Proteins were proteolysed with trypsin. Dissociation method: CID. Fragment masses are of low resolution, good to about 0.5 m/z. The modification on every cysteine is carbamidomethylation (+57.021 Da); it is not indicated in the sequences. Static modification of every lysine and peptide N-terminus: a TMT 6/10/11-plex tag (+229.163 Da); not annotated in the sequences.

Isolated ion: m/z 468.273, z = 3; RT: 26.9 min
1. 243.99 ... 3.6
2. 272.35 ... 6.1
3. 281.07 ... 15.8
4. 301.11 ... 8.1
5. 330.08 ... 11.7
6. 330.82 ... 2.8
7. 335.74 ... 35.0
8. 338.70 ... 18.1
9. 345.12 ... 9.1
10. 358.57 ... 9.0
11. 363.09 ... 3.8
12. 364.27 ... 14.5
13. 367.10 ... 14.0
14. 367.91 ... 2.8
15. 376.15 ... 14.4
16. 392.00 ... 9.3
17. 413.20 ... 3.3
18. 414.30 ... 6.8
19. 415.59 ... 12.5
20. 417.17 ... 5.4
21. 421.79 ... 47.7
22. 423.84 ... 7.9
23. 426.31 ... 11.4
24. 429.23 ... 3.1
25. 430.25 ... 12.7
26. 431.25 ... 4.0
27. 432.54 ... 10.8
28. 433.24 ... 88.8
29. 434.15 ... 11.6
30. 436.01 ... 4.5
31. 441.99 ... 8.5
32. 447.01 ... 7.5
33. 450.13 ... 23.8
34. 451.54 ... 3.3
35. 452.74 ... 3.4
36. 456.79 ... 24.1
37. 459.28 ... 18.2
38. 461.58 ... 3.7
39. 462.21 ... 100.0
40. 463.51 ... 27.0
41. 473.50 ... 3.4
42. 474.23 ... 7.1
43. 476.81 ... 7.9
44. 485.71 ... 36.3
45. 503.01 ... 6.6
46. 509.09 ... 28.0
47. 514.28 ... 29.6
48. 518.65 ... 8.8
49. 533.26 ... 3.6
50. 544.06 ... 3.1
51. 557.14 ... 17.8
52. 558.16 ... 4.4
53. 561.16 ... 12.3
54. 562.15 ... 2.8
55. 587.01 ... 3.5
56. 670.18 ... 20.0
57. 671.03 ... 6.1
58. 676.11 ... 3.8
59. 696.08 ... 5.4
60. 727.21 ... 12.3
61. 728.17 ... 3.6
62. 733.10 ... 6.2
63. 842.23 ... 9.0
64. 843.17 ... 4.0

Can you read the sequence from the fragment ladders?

The precursor has m/z 468.273 and charge 3+, which gives a neutral mass of 1401.797 Da.

y series | from C-terminus | start H2O + H+ (19.018):
y1 376.15: +357.13 = K(+229.16)
y2 433.24: +57.09 = G
y3 561.16: +127.92 = Q
From the end of the y ladder to the whole peptide (MH+): 841.64 = a gap of unknown composition

Series: b; read from: N-terminus; start: a proton (1.007):
b1 301.11: +300.10 = A with the terminal +229.16
b2 429.23: +128.12 = Q
b3 557.14: +127.91 = Q
b4 670.18: +113.04 = L/I
b5 727.21: +57.03 = G
b6 842.23: +115.02 = D
What is left from the last b ion to MH+ less water: 542.56 = a gap of unknown composition

Result: AQQLGDQGK, 1401.798 Da (calculated). Caveat: nothing in these steps tells L from I.

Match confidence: 99%
Ion assignments: 281.07 y3^2 | 301.11 b1 | 335.74 b4^2 | 338.70 y4^2 | 364.27 b5^2 | 367.10 y5^2 | 376.15 y1 | 421.79 b6^2 | 429.23 b2 | 433.24 y2 | 434.15 y2 isotope | 462.21 prec-H2O^3 | 485.71 b7^2 | 514.28 b8^2 | 557.14 b3 | 558.16 b3 isotope | 561.16 y3 | 562.15 y3 isotope | 670.18 b4 | 671.03 b4 isotope | 727.21 b5 | 728.17 b5 isotope | 842.23 b6 | 843.17 b6 isotope